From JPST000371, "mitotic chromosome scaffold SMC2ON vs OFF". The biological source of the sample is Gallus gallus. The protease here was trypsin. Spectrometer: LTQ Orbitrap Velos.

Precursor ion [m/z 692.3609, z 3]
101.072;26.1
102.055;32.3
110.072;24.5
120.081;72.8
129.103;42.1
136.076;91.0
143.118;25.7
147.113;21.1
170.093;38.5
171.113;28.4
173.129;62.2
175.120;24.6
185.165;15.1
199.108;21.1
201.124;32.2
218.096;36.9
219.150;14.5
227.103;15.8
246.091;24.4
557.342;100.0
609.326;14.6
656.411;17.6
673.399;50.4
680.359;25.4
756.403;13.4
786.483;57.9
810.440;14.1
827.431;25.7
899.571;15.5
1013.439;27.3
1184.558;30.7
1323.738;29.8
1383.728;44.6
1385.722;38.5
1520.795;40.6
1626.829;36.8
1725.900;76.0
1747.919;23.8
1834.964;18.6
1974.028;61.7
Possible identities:
1. TPEQVAEEEYLIQELRK (confidence 0.99)
PTMs: none
Elemental formula: C91H147N23O32
Share of listed intensity explained: 39%
Bonds covered: 10 of 16
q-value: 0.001
Organism: Gallus gallus
Order not shown by the fragments: A6-E9, Q13-R16
Assigned peaks:
147.113,y1
673.399,y5
786.483,y6
899.571,y7
1520.795,y12
810.440,y13²⁺
1747.919,y14
1974.028,y16
199.108,b2
1013.439,b9
129.103,y1-H2O
171.113,a2
101.072,immonium Q
102.055,immonium E
136.076,immonium Y